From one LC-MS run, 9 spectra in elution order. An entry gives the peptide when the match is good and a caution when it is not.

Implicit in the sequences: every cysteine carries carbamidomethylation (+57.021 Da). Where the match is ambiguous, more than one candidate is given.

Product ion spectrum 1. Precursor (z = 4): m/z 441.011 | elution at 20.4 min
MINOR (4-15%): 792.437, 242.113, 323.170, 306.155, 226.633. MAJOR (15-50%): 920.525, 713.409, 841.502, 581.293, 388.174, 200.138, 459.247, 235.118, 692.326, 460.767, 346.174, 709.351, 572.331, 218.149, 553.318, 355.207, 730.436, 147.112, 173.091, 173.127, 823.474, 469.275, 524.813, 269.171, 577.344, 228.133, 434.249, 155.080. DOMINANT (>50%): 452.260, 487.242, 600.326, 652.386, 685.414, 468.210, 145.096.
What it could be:
#1 (carb)-RGMVIIKPGSVKPHAK	80%
Precursor neutral mass: 1760.015 Da
Fragment matches: 147.112 (y1), 155.080 (int(PG)), 200.138 (y2-H2O), 218.149 (y2), 226.633 (y4++), 235.118 (b4-H2O++), 242.113 (int(PGS)), 306.155 (int(PHA)), 355.207 (y3), 388.174 (b3), 434.249 (y4-H2O), 452.260 (y4), 459.247 (a4), 460.767 (y9++), 469.275 (int(PGSVK)), 487.242 (b4), 524.813 (y10++), 572.331 (a5), 600.326 (b5), 685.414 (a6), 713.409 (b6), 823.474 (y8), 841.502 (b7), 920.525 (y9)

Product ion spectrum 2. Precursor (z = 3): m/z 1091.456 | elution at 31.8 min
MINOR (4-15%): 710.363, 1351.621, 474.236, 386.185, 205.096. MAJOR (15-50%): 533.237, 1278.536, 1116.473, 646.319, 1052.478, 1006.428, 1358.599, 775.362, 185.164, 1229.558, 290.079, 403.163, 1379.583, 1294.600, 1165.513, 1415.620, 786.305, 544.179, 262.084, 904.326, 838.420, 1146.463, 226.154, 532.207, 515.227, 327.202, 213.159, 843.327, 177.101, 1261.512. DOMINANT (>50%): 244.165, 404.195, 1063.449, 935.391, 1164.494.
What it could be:
#1 VLNM(ox)VHQM(diox)DLEGFGNCTNTGACEIECPK	85%
Modifications: oxidation on M4 and dioxidation on M8
Bond coverage: 20 of 27
Precursor neutral mass: 3271.346 Da
Order not shown by the fragments: V1-L2, V5-H6, M8-D9, F13-C16, P27-K28
Fragment matches: 177.101 (int(GF-CO)), 185.164 (a2), 205.096 (int(GF)), 213.159 (b2), 226.154 (y2-H2O), 244.165 (y2), 262.084 (int(NM(ox))), 290.079 (int(CE)), 327.202 (b3), 386.185 (y3-H2O), 403.163 (int(CEI)), 404.195 (y3), 474.236 (b4), 515.227 (y4-H2O), 532.207 (int(CEIE)), 533.237 (y4), 544.179 (int(HQM(diox)D)), 646.319 (y5), 710.363 (b6), 775.362 (y6), 838.420 (b7), 935.391 (y7), 1006.428 (y8), 1052.478 (b9-CH4SO), 1063.449 (y9), 1116.473 (b9), 1164.494 (y10), 1229.558 (b10), 1261.512 (y11-NH3), 1278.536 (y11), 1294.600 (b11-CH4SO), 1351.621 (b12-CH4SO), 1358.599 (b11), 1379.583 (y12), 1415.620 (b12)

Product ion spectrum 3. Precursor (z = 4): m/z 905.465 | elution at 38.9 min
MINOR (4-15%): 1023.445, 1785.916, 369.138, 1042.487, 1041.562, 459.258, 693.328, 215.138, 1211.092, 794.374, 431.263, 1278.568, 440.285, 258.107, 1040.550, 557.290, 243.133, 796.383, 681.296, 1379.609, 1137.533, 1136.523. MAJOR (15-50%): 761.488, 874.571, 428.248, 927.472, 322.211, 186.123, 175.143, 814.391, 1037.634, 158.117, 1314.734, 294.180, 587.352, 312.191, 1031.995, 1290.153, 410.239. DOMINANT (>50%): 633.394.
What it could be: not identified
Precursor neutral mass: 3617.831 Da

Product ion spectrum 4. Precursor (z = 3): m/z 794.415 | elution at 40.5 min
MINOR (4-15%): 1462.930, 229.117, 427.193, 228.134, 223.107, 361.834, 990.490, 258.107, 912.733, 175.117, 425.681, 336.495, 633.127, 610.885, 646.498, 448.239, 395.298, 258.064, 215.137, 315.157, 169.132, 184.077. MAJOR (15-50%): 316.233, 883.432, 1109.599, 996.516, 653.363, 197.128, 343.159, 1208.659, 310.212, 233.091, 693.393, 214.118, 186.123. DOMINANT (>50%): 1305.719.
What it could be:
#1 YSAGELNVEIPVIISNHNDLR(me2)	35%
Precursor neutral mass: 2380.223 Da
Fragment matches: 169.132 (int(PV-CO)), 186.123 (y1-NH3), 197.128 (int(PV)), 214.118 (int(NV)), 223.107 (a2), 228.134 (int(LN)), 229.117 (int(VE)), 233.091 (b2-H2O), 258.107 (int(AGE)), 310.212 (int(IPV)), 316.233 (y2), 343.159 (int(NVE)), 653.363 (y11++), 883.432 (y7), 996.516 (y8), 1109.599 (y9), 1208.659 (y10), 1305.719 (y11)

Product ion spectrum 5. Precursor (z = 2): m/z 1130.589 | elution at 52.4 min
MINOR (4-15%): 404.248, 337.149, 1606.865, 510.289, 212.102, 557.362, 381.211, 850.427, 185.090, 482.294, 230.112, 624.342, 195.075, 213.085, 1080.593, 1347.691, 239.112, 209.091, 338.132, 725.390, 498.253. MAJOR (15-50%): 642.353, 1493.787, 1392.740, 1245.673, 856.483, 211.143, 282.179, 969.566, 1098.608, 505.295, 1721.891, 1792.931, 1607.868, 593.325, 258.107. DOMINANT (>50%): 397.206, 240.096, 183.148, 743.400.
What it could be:
#1 (ac)-NTPIADLTFFELLTHTSGLK	80%
Precursor neutral mass: 2259.163 Da
Fragment matches: 183.148 (int(PI-CO)), 211.143 (int(PI)), 230.112 (a2), 239.112 (int(TH)), 240.096 (b2-H2O), 258.107 (b2), 282.179 (int(PIA)), 337.149 (b3-H2O), 338.132 (b3-NH3), 397.206 (int(PIAD)), 404.248 (y4), 505.295 (y5), 510.289 (int(PIADL)), 624.342 (y6-H2O), 642.353 (y6), 725.390 (y7-H2O), 743.400 (y7), 850.427 (b8-H2O), 856.483 (y8), 969.566 (y9), 1080.593 (y10-H2O), 1098.608 (y10), 1245.673 (y11), 1392.740 (y12), 1493.787 (y13), 1606.865 (y14), 1607.868 (y14 iso1), 1721.891 (y15), 1792.931 (y16)

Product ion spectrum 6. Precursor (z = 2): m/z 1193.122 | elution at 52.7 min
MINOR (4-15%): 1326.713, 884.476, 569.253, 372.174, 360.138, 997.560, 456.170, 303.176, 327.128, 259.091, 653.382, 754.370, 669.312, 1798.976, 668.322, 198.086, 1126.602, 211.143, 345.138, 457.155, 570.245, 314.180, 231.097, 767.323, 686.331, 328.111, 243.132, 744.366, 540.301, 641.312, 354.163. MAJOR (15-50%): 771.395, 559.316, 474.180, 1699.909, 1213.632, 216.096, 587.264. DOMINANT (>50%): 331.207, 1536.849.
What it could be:
#1 NTEELVYPLLSEIIPDLDQR(me2)	90%
Modifications: dimethylation on R20
Bond coverage: 14 of 19
Precursor neutral mass: 2384.229 Da
Order not shown by the fragments: N1-T2, P8-L9, P15-D16, L17-D18, Q19-R20
Fragment matches: 198.086 (b2-H2O), 211.143 (int(PL)), 216.096 (b2), 231.097 (int(TE)), 243.132 (int(EL)), 259.091 (int(EE)), 314.180 (y2-NH3), 327.128 (b3-H2O), 328.111 (b3-NH3), 331.207 (y2), 345.138 (b3), 354.163 (int(EEL-H2O)), 360.138 (int(TEE)), 372.174 (int(EEL)), 456.170 (b4-H2O), 457.155 (b4-NH3), 474.180 (b4), 540.301 (int(PLLSE)), 559.316 (y4), 569.253 (b5-H2O), 587.264 (b5), 653.382 (int(PLLSEI)), 668.322 (b6-H2O), 686.331 (b6), 754.370 (y6-NH3), 771.395 (y6), 884.476 (y7), 997.560 (y8), 1126.602 (y9), 1213.632 (y10), 1326.713 (y11), 1536.849 (y13), 1699.909 (y14), 1798.976 (y15)

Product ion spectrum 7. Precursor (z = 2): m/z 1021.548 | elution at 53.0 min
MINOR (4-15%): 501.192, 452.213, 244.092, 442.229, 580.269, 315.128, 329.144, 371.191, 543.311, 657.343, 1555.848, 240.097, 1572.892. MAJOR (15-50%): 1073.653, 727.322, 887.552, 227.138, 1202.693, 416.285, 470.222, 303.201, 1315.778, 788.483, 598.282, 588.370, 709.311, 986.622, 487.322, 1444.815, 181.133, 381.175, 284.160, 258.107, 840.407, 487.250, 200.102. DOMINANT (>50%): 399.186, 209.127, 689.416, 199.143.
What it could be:
#1 (ac)-LAGDAQELESVVVTTALGVK	65%
Precursor neutral mass: 2041.081 Da
Fragment matches: 199.143 (a2), 200.102 (int(AQ)), 209.127 (b2-H2O), 227.138 (b2), 240.097 (int(QE-H2O)), 244.092 (int(AGD)), 258.107 (int(QE)), 284.160 (b3), 303.201 (y3), 315.128 (int(DAQ)), 329.144 (int(AQE)), 371.191 (a4), 381.175 (b4-H2O), 399.186 (b4), 416.285 (y4), 442.229 (a5), 452.213 (b5-H2O), 470.222 (b5), 487.322 (y5), 580.269 (b6-H2O), 588.370 (y6), 598.282 (b6), 689.416 (y7), 709.311 (b7-H2O), 727.322 (b7), 788.483 (y8), 840.407 (b8), 887.552 (y9), 986.622 (y10), 1073.653 (y11), 1202.693 (y12), 1315.778 (y13), 1444.815 (y14), 1555.848 (y15-NH3)

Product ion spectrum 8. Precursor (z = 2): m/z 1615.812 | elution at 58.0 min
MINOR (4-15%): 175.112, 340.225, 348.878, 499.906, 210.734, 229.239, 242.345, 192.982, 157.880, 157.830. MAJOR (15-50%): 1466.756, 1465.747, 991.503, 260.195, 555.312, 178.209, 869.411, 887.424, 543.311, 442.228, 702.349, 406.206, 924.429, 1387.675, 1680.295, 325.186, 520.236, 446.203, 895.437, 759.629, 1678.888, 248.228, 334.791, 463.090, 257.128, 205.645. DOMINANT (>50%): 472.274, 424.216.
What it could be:
#1 (ac)-LGASALM(ox)QGLADGYFVLPYTIGDYLAPDIK	40%
Precursor neutral mass: 3229.609 Da
Fragment matches: 260.195 (y2), 424.216 (b5-H2O), 442.228 (b5), 446.203 (int(LM(ox)QG)), 472.274 (y4), 543.311 (y5), 555.312 (b6), 702.349 (b7), 869.411 (b9-H2O), 887.424 (b9), 991.503 (y9), 1465.747 (y13), 1466.756 (y13 iso1)

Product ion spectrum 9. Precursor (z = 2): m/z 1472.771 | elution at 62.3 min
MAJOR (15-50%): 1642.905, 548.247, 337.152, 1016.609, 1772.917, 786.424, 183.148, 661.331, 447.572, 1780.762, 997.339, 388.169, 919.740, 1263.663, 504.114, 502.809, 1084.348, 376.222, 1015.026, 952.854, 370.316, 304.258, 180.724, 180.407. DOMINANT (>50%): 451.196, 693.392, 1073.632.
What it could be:
#1 (ac)-FFNPIIGINEDPATGTAAGPLIGFLTQK	40%
Precursor neutral mass: 2943.527 Da
Fragment matches: 337.152 (b2), 376.222 (y3), 451.196 (b3), 548.247 (b4), 661.331 (b5), 693.392 (y6), 1016.609 (y9), 1073.632 (y10), 1642.905 (y17)

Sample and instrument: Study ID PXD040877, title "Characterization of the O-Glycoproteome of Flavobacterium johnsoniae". The biological source of the sample is Flavobacterium johnsoniae UW101. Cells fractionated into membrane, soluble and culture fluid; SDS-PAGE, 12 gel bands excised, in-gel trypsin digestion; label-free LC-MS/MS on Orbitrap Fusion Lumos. Digestion was done with trypsin. The mass spectrometer used for acquisition was Orbitrap Fusion Lumos.